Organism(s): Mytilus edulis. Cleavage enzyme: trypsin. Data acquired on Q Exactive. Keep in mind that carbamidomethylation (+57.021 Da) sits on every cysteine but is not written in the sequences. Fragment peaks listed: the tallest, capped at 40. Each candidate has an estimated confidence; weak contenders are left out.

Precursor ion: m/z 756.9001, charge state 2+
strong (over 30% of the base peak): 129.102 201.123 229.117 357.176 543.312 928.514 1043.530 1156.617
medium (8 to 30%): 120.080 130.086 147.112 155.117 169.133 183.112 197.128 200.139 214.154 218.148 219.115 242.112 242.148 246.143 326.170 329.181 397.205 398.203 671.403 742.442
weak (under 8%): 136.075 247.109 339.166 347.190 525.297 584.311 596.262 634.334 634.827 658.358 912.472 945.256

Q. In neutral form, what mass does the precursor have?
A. That works out to 1511.786 Da: (m/z − 1.00728) × 2.

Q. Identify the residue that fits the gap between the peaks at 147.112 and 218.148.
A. Delta = 71.036; match: alanine (A) (residue mass 71.037).

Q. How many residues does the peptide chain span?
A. Length: 14 residues.

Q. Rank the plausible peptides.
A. DIQIDGEAKPVEAK
Confidence: 0.99
Runners-up: none

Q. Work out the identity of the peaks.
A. 147.112 [y_1]; 218.148 [y_2]; 347.190 [y_3]; 543.312 [y_5]; 671.403 [y_6]; 742.442 [y_7]; 928.514 [y_9]; 1043.530 [y_10]; 1156.617 [y_11]; 229.117 [b_2]; 357.176 [b_3]; 129.102 [y_1-H2O]; 130.086 [y_1-NH3]; 200.139 [y_2-H2O]; 525.297 [y_5-H2O]; 634.334 [y_12-NH3(2+)]; 339.166 [b_3-H2O]; 201.123 [a_2]; 329.181 [a_3]; 169.133 [int. PV-CO]; 197.128 [int. PV]; 214.154 [int. IQ-CO]; 242.148 [int. IQ]; 326.170 [int. PVE]; 397.205 [int. PVEA]

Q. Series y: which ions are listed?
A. y1, y2, y3, y5, y6, y7, y9, y10 and y11.

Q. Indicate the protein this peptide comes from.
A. FixB (MEDL_53655, A0A8S3U590), residues 339 to 352.

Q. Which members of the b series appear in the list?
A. b2 and b3.